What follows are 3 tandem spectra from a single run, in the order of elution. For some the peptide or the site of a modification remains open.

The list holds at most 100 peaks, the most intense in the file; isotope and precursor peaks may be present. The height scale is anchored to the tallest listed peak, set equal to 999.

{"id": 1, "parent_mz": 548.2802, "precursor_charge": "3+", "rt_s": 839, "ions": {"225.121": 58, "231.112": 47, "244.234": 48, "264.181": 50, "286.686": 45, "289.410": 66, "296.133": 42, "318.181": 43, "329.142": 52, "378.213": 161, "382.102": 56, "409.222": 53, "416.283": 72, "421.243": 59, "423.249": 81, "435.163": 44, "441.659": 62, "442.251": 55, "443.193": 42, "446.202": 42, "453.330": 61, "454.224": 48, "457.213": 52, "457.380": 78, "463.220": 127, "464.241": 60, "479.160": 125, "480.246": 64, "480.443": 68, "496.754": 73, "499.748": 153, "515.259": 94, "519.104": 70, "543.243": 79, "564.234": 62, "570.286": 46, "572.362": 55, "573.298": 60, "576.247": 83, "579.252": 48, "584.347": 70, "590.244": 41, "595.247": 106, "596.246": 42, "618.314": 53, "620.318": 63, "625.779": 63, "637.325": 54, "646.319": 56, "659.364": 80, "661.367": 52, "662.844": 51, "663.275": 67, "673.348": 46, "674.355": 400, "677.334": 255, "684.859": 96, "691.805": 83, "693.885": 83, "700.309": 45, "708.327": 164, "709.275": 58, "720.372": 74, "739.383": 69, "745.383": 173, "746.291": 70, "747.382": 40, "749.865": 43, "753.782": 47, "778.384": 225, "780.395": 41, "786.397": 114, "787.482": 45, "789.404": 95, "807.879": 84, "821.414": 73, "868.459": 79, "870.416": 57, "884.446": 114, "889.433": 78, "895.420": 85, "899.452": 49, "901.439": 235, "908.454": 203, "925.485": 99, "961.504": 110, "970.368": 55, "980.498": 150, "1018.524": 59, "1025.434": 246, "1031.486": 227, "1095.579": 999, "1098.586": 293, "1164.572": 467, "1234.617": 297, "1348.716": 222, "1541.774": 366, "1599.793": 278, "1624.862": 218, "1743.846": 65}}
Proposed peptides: no confident match
Measured neutral mass: 1641.819 Da

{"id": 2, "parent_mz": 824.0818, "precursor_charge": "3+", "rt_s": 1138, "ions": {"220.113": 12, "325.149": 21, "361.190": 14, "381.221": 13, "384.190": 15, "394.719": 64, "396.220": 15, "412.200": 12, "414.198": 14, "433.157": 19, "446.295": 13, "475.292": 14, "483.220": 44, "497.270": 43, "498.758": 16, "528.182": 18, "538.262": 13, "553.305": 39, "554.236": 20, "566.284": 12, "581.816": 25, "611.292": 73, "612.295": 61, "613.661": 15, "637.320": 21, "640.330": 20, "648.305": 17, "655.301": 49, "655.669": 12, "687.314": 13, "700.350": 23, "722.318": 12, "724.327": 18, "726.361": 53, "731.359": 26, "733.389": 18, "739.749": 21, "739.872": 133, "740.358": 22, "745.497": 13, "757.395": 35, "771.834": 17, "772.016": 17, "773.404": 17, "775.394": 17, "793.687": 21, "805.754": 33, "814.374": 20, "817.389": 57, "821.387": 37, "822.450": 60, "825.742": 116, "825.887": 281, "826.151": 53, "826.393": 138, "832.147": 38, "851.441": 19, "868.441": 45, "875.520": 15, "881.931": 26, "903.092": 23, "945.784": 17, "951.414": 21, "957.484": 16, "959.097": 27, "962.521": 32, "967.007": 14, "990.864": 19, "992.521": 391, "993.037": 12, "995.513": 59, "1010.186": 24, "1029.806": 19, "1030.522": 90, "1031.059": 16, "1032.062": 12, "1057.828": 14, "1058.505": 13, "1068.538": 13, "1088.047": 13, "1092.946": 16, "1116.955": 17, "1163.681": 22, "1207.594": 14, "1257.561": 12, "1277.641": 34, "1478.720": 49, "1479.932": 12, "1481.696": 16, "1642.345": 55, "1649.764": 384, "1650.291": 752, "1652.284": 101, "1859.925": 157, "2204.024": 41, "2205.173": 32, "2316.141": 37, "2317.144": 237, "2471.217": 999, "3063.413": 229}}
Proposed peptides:
  GPP[+15.9949]GSAGAP[+15.9949]GKDGLNGLP[+15.9949]GPIGP[+15.9949]P[+15.9949]GPR (very low)
  GPP[+15.9949]GSAGAP[+15.9949]GKDGLNGLP[+15.9949]GPIGPP[+15.9949]GP[+15.9949]R (very low)
Measured neutral mass: 2469.224 Da
Peak labels (first sequence): 325.15: b4, 483.22: b6, 538.26: y5-NH3, 553.31: y11^2+, 581.82: y12^2+, 724.33: b9, 731.36: b17-NH3^2+, 739.87: b17^2+, 822.45: y8, 957.48: y20-NH3^2+, 992.52: y10, 1478.72: b17, 1859.93: y19, 2316.14: y25

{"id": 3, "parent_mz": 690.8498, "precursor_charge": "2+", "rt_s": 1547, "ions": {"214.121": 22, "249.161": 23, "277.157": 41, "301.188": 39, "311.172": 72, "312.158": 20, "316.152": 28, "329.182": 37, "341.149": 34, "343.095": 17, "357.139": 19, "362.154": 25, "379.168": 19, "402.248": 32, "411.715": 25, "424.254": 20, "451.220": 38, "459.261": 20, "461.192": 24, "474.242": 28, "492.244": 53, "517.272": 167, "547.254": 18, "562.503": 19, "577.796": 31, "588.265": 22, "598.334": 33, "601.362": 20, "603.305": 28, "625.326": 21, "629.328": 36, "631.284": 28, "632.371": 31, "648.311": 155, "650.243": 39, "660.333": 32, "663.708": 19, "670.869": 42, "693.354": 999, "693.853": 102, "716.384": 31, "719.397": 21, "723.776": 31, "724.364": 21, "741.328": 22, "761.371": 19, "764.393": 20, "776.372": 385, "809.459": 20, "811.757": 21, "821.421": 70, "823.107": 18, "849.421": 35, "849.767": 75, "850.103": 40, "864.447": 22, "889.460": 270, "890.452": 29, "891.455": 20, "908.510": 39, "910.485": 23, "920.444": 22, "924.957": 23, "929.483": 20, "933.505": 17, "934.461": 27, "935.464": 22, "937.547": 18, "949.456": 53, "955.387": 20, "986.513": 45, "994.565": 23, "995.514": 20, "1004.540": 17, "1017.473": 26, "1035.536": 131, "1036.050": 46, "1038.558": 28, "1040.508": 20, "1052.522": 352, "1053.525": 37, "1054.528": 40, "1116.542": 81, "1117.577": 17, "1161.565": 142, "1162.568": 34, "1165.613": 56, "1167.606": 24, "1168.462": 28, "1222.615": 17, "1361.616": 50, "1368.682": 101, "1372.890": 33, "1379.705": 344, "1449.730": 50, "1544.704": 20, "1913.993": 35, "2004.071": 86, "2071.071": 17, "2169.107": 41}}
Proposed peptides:
  NTLYLQMN[+0.9840]NLR (high)
  NTLYLQMNN[+0.9840]LR (very low)
Modified residues: deamidation on N8; Elemental formula: C59H97N17O19S; Intensity explained: 31%; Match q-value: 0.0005; Species: Homo sapiens; Measured neutral mass: 1379.685 Da
Peak labels (first sequence): 301.19: a3, 311.17: b3-H2O, 312.16: b3-NH3, 316.15: y5-NH3^2+, 329.18: b3, 402.25: y3, 474.24: b4-H2O, 492.24: b4, 517.27: y4, 625.33: y10-NH3^2+, 631.28: y5-NH3, 648.31: y5, 776.37: y6, 889.46: y7, 1052.52: y8, 1053.53: y8 13C, 1054.53: y8 13C2, 1165.61: y9

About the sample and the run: Sample source (organism): Homo sapiens. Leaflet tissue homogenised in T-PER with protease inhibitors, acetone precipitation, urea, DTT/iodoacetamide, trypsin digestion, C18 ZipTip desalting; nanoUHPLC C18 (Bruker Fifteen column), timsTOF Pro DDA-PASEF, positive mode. Enzyme used for proteolysis: trypsin.